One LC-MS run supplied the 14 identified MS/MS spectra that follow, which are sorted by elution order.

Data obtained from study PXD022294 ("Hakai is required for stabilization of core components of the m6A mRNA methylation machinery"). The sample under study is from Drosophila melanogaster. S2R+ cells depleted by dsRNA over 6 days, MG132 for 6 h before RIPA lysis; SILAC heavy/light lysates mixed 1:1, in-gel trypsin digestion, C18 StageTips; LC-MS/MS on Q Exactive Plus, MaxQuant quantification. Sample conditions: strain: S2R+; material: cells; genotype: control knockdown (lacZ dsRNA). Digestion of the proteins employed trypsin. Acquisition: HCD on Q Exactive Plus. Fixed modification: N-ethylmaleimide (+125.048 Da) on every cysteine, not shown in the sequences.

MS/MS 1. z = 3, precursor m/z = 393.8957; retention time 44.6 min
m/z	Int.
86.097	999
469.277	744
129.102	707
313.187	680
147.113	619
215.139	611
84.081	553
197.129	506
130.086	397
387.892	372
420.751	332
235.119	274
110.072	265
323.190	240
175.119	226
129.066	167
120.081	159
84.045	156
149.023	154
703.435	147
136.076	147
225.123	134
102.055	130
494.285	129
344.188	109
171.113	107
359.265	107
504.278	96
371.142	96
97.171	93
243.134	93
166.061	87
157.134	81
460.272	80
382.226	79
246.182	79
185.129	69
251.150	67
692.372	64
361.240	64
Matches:
1) EIPHKTDIVK - 99%
Modified residues: none; Theoretical neutral mass: 1178.6659 Da; From protein: Muscle-specific protein 300 kDa, isoform G (Msp300, M9MRJ4)
Assignments: 86.097 = immonium L/I; 469.277 = y8++; 129.102 = y1-H2O; 313.187 = y8+++; 147.113 = y1; 215.139 = a2; 84.081 = immonium K-NH3; 130.086 = y1-NH3; 387.892 = precursor-H2O+++; 420.751 = y7++; 235.119 = int(PH); 110.072 = immonium H; 84.045 = immonium E-H2O; 703.435 = y6; 225.123 = b2-H2O; 102.055 = a1; 359.265 = y3; 243.134 = b2; 460.272 = y8-H2O++; 246.182 = y2; 692.372 = int(PHKTDI)

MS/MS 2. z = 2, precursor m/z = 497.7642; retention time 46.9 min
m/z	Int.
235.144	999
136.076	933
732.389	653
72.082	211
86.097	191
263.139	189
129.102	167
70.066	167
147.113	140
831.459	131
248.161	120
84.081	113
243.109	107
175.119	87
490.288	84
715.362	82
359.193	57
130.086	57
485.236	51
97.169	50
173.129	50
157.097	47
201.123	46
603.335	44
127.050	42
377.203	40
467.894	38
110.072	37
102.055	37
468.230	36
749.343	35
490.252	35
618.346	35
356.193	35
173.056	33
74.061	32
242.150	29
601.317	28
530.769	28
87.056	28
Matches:
1) YVNQLETK - 99%
Modified residues: none; Theoretical neutral mass: 993.5131 Da
Assignments: 235.144 = a2; 136.076 = immonium Y; 732.389 = y6; 72.082 = immonium V; 86.097 = immonium L/I; 263.139 = b2; 129.102 = y1-H2O; 147.113 = y1; 831.459 = y7; 248.161 = y2; 84.081 = immonium K-NH3; 243.109 = int(NQ); 490.288 = y4; 715.362 = y6-NH3; 359.193 = y3-H2O; 130.086 = y1-NH3; 485.236 = int(NQLE); 377.203 = y3; 102.055 = immonium E; 618.346 = y5; 356.193 = int(NQL); 74.061 = immonium T; 242.150 = int(QL); 601.317 = y5-NH3; 87.056 = immonium N

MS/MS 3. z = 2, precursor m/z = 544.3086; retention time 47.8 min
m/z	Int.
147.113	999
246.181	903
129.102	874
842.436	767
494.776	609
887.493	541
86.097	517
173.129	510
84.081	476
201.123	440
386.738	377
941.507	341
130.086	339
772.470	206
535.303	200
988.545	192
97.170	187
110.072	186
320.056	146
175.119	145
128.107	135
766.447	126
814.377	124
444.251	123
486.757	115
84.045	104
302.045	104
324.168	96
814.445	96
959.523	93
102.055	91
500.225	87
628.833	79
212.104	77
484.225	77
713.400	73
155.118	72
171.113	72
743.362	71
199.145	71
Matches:
1) VTDGLRAEVK - 99%
Modified residues: none; Theoretical neutral mass: 1086.6033 Da; From protein: UDP-glucose:glycoprotein glucosyltransferase (Uggt, Q09332)
Assignments: 147.113 = y1; 246.181 = y2; 129.102 = y1-H2O; 842.436 = b8; 494.776 = y9++; 887.493 = y8; 86.097 = immonium L/I; 173.129 = a2; 84.081 = immonium K-NH3; 201.123 = b2; 386.738 = y7++; 941.507 = b9; 130.086 = y1-NH3; 772.470 = y7; 535.303 = precursor-H2O++; 988.545 = y9; 444.251 = y8++; 84.045 = immonium E-H2O; 814.445 = a8; 102.055 = immonium E; 713.400 = b7; 171.113 = int(GL)

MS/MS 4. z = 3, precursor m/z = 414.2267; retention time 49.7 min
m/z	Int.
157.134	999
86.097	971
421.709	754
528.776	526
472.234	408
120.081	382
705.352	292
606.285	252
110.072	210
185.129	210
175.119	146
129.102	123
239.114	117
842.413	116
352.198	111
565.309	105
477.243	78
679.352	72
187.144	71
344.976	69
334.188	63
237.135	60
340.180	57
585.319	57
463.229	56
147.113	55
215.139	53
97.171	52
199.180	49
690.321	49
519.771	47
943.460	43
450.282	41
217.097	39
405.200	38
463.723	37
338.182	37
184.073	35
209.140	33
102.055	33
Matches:
1) AIITHVENTSR - 99%
Modified residues: none; Theoretical neutral mass: 1239.6571 Da; From protein: Protein tudor (tud, P25823)
Assignments: 157.134 = a2; 86.097 = immonium L/I; 421.709 = y7++; 528.776 = y9++; 472.234 = y8++; 705.352 = y6; 606.285 = y5; 110.072 = immonium H; 185.129 = b2; 175.119 = y1; 239.114 = int(TH); 842.413 = y7; 352.198 = int(ITH); 477.243 = y4; 187.144 = int(IT-CO); 334.188 = int(ITH-H2O); 237.135 = int(HV); 585.319 = y10++; 463.229 = y8-H2O++; 215.139 = int(IT); 519.771 = y9-H2O++; 943.460 = y8; 463.723 = y8-NH3++; 338.182 = int(THV); 209.140 = int(HV-CO); 102.055 = immonium E

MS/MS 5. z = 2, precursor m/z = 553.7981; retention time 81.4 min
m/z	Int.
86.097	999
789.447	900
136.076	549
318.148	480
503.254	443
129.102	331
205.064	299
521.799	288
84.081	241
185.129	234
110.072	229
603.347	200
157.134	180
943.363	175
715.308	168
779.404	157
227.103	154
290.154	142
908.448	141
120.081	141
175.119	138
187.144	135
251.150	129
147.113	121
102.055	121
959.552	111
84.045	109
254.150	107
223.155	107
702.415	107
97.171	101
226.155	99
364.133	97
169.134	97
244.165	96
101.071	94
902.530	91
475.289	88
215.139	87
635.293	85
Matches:
1) M[Oxidation]GISVQASGIK - 99%
Modified residues: oxidation on M1; Theoretical neutral mass: 1105.5801 Da
Assignments: 86.097 = immonium L/I; 789.447 = y8; 318.148 = b3; 129.102 = y1-H2O; 205.064 = b2; 521.799 = precursor-CH4SO++; 84.081 = immonium K-NH3; 603.347 = y6; 290.154 = a3; 147.113 = y1; 959.552 = y10; 84.045 = immonium Q-NH3; 254.150 = b3-CH4SO; 702.415 = y7; 101.071 = immonium Q; 902.530 = y9; 475.289 = y5

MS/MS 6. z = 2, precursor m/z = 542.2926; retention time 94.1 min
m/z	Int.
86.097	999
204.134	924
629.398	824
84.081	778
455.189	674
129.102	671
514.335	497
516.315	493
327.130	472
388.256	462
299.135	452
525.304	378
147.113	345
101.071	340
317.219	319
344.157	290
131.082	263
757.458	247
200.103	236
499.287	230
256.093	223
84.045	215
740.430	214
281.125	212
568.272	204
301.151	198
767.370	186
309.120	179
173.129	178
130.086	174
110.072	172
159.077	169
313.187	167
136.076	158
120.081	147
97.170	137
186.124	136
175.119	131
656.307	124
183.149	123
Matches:
1) [Gln->pyro-Glu]-QGSAQIQALGK - 99%
Modified residues: cyclisation to pyroglutamate on the N-terminus; Theoretical neutral mass: 1082.5720 Da; From protein: Exportin-2 (Cse1, Q9XZU1)
Assignments: 86.097 = immonium L/I; 204.134 = y2; 629.398 = y6; 84.081 = immonium K-NH3; 455.189 = b5; 129.102 = y1-H2O; 516.315 = y5; 327.130 = b4; 388.256 = y4; 299.135 = a4; 147.113 = y1; 101.071 = immonium Q; 317.219 = y3; 344.157 = int(GSAQ); 131.082 = int(SA-CO); 757.458 = y7; 200.103 = int(AQ); 499.287 = y5-NH3; 256.093 = b3; 84.045 = a1; 740.430 = y7-NH3; 568.272 = b6; 767.370 = b8; 309.120 = b4-H2O; 130.086 = y1-NH3; 159.077 = int(SA); 313.187 = int(AQI); 186.124 = y2-H2O

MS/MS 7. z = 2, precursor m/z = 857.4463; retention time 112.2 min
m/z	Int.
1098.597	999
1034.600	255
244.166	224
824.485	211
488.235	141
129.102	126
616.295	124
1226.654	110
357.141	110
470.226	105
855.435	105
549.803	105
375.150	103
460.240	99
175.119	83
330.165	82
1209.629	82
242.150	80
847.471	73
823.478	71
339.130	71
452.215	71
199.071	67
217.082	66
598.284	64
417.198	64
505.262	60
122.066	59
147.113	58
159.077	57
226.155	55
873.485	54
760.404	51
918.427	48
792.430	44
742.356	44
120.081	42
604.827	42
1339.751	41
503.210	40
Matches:
1) ASSELQPQLQM[Oxidation]QLPK - 99%
Modified residues: oxidation on M11; Theoretical neutral mass: 1712.8767 Da; From protein: FI19713p1 (Tmf, Q9W3V2)
Assignments: 1098.597 = y9; 1034.600 = y9-CH4SO; 244.166 = y2; 488.235 = b5; 129.102 = y1-H2O; 616.295 = b6; 1226.654 = y10; 357.141 = b4-H2O; 470.226 = b5-H2O; 549.803 = y9++; 375.150 = b4; 460.240 = a5; 330.165 = int(SEL); 1209.629 = y10-NH3; 242.150 = int(LQ); 199.071 = int(SE-H2O); 217.082 = int(SE); 598.284 = b6-H2O; 417.198 = int(SSEL); 147.113 = y1; 159.077 = b2; 226.155 = y2-H2O; 873.485 = y7; 760.404 = y6; 742.356 = int(PQLQM[Oxidation]Q); 1339.751 = y11

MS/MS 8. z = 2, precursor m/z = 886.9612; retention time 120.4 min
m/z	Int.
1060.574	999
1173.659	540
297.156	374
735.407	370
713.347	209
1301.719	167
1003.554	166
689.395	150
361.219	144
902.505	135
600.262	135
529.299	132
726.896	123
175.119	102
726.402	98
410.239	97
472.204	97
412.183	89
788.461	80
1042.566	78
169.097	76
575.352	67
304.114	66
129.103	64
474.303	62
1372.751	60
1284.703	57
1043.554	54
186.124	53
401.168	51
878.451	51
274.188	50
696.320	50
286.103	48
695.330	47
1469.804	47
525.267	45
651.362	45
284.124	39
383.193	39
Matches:
1) STDPAQLGTNVNTLSVR - 99%
Modified residues: none; Theoretical neutral mass: 1771.9064 Da; From protein: Protein telomere ends associated (tea, E1JH25)
Assignments: 1060.574 = y10; 1173.659 = y11; 297.156 = int(PAQ); 735.407 = y14++; 713.347 = b7; 1301.719 = y12; 1003.554 = y9; 689.395 = y6; 361.219 = y3; 902.505 = y8; 600.262 = b6; 726.896 = y14-NH3++; 175.119 = y1; 726.402 = y14-H2O++; 410.239 = int(PAQL); 472.204 = b5; 412.183 = int(DPAQ); 788.461 = y7; 1042.566 = y10-H2O; 169.097 = int(PA); 575.352 = y5; 304.114 = b3; 474.303 = y4; 1372.751 = y13; 1043.554 = y10-NH3; 401.168 = b4; 878.451 = precursor-NH3++; 274.188 = y2; 696.320 = b7-NH3; 286.103 = b3-H2O; 695.330 = b7-H2O; 1469.804 = y14; 651.362 = y12++; 284.124 = int(DPA)

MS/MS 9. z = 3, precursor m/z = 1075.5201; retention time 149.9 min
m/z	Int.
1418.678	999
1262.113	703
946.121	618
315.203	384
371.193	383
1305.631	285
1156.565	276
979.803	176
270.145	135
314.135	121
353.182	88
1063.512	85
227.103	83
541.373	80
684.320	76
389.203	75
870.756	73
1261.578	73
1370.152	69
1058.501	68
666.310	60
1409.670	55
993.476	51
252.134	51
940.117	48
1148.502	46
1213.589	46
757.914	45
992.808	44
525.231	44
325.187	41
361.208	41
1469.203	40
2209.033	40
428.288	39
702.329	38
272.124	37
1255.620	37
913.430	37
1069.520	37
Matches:
1) VSTTPESPNPVENEEEAGERVTSEDLLPAK - 90%
Modified residues: none; Theoretical neutral mass: 3223.5368 Da; From protein: Pyridoxal-dependent decarboxylase domain-containing protein 1 (Dmel\CG1486, Q9VRG8)
Assignments: 1418.678 = y26++; 1262.113 = y23++; 315.203 = y3; 371.193 = b4-H2O; 1305.631 = y24++; 1156.565 = y21++; 979.803 = y27+++; 270.145 = b3-H2O; 314.135 = int(PES); 227.103 = int(PE); 541.373 = y5; 684.320 = b7-H2O; 389.203 = b4; 1370.152 = y25++; 1058.501 = y19++; 1409.670 = y26-H2O++; 1213.589 = y22++; 525.231 = int(PESPN); 361.208 = a4; 1469.203 = y27++; 428.288 = y4; 702.329 = b7; 913.430 = b9; 1069.520 = precursor-H2O+++

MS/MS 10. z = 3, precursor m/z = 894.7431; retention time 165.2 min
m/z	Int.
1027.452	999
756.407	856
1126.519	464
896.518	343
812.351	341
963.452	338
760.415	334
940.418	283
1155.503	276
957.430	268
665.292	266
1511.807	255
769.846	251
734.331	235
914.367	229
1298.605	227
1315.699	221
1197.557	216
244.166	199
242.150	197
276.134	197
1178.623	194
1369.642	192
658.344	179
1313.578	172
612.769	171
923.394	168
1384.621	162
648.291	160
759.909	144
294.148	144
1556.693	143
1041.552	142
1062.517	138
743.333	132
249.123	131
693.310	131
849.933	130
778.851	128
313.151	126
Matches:
1) LDDRCGELQSAATAVSQFNEQM[Oxidation]K - 99%
Modified residues: oxidation on M22; Theoretical neutral mass: 2681.2061 Da; From protein: Short stop, isoform H (shot, A1Z9J3)
Assignments: 1027.452 = b8; 1126.519 = y9; 963.452 = y8-CH4SO; 940.418 = y7; 1155.503 = b9; 665.292 = y5; 769.846 = b14-H2O++; 734.331 = b13-H2O++; 914.367 = b7; 1298.605 = y11; 1197.557 = y10; 242.150 = int(LQ); 276.134 = int(QF); 1369.642 = y12; 1313.578 = b11; 612.769 = b10-H2O++; 923.394 = y7-NH3; 1384.621 = b12; 648.291 = b11-H2O++; 294.148 = y2; 1556.693 = b14; 1062.517 = y9-CH4SO; 743.333 = b13++; 778.851 = b14++

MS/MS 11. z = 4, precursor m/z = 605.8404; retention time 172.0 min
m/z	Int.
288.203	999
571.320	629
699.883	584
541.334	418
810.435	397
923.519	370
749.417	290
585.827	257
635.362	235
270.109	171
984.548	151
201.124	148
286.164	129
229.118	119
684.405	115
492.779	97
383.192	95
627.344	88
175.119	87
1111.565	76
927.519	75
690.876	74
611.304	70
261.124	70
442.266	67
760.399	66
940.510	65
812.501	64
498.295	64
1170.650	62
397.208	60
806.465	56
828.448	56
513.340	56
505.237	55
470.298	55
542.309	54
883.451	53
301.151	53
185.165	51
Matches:
1) AKEIVPGDLVEVSVGDKIPADIR - 99%
Modified residues: none; Theoretical neutral mass: 2419.3322 Da; From protein: Calcium-transporting ATPase sarcoplasmic/endoplasmic reticulum type (SERCA, P22700)
Assignments: 288.203 = y2; 571.320 = y5; 699.883 = y13++; 541.334 = b5; 810.435 = b8; 923.519 = b9; 749.417 = y14++; 585.827 = y11++; 635.362 = y12++; 270.109 = int(PGD); 984.548 = y9; 201.124 = int(DL-CO); 286.164 = y5++; 229.118 = int(DL); 684.405 = y6; 492.779 = y9++; 383.192 = int(PGDL); 627.344 = y18+++; 175.119 = y1; 927.519 = y8; 690.876 = y13-H2O++; 611.304 = int(PGDLVE); 442.266 = b4; 940.510 = y18++; 812.501 = y7; 1170.650 = y11; 397.208 = b8-NH3++; 513.340 = a5; 470.298 = int(KEIV); 542.309 = y10++; 301.151 = int(GDK)

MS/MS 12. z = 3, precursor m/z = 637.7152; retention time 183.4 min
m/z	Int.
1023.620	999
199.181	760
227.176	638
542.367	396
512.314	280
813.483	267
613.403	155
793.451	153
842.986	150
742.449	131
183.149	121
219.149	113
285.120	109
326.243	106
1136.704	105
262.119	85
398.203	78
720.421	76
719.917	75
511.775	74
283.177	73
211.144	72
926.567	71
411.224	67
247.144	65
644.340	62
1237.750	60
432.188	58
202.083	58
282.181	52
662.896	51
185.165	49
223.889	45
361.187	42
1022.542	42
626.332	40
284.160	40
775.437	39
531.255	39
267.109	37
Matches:
1) LLVFNSTLPIAEAPGKLK - 99%
Modified residues: none; Theoretical neutral mass: 1910.1241 Da; From protein: Secretory 24CD, isoform C (Sec24CD, M9PC99)
Assignments: 1023.620 = y10; 199.181 = a2; 227.176 = b2; 542.367 = y5; 512.314 = y10++; 813.483 = y8; 613.403 = y6; 793.451 = y15++; 842.986 = y16++; 742.449 = y7; 183.149 = int(LP-CO); 219.149 = int(VF-CO); 326.243 = b3; 1136.704 = y11; 262.119 = int(FN); 720.421 = y14++ isotope; 719.917 = y14++; 283.177 = int(PGK); 211.144 = int(LP); 926.567 = y9; 411.224 = int(PIAE); 247.144 = int(VF); 1237.750 = y12; 202.083 = int(NS); 282.181 = int(PIA); 662.896 = y13++; 361.187 = int(VFN); 775.437 = b7

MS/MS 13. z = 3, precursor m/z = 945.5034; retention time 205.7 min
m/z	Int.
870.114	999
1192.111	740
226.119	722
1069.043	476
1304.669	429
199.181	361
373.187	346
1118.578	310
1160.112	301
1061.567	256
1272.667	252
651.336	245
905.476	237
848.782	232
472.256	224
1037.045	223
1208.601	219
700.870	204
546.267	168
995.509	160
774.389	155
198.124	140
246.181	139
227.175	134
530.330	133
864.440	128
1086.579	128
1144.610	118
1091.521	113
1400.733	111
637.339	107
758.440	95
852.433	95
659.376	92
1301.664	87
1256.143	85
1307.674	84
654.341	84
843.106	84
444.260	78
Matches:
1) ILPQFVFNSRDPIVM[Oxidation]GVM[Oxidation]VENGIVK - 99%
Modified residues: oxidation on M15 and oxidation on M18; Theoretical neutral mass: 2833.4870 Da
Assignments: 870.114 = y23+++; 1192.111 = y21++; 226.119 = int(PQ); 1069.043 = y19++; 1304.669 = y23++; 199.181 = a2; 373.187 = int(PQF); 1118.578 = y20++; 1160.112 = y21-CH4SO++; 1061.567 = y10; 1272.667 = y23-CH4SO++; 905.476 = y8; 472.256 = int(PQFV); 1037.045 = y19-CH4SO++; 1208.601 = y11; 995.509 = y18++; 198.124 = int(PQ-CO); 246.181 = y2; 227.175 = b2; 530.330 = y5; 1086.579 = y20-CH4SO++; 1144.610 = y11-CH4SO; 758.440 = y7; 659.376 = y6; 1256.143 = y22++; 1307.674 = y12; 654.341 = y12++

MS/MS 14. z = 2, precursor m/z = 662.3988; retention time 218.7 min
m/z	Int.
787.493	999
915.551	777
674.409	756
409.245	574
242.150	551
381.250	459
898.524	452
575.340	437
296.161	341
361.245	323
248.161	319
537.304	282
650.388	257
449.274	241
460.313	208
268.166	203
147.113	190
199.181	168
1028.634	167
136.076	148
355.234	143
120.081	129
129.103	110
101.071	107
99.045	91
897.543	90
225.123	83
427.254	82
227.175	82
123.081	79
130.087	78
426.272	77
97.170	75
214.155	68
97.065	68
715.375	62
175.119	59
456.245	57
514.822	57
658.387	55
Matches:
1) [Gln->pyro-Glu]-QAIIQLVDVLTK - 99%
Modified residues: cyclisation to pyroglutamate on the N-terminus; Theoretical neutral mass: 1322.7810 Da; From protein: Lysosomal-trafficking regulator (mv, Q9W060)
Assignments: 787.493 = y7; 915.551 = y8; 674.409 = y6; 409.245 = b4; 242.150 = int(IQ); 381.250 = a4; 898.524 = y8-NH3; 575.340 = y5; 296.161 = b3; 361.245 = y3; 248.161 = y2; 537.304 = b5; 650.388 = b6; 449.274 = y8-H2O++; 460.313 = y4; 268.166 = a3; 147.113 = y1; 199.181 = int(II-CO); 1028.634 = y9; 355.234 = int(IIQ); 129.103 = y1-H2O; 101.071 = immonium Q; 897.543 = y8-H2O; 427.254 = int(LVDV); 227.175 = int(II); 130.087 = y1-NH3; 426.272 = int(AIIQ); 214.155 = int(IQ-CO); 456.245 = int(QLVD); 514.822 = y9++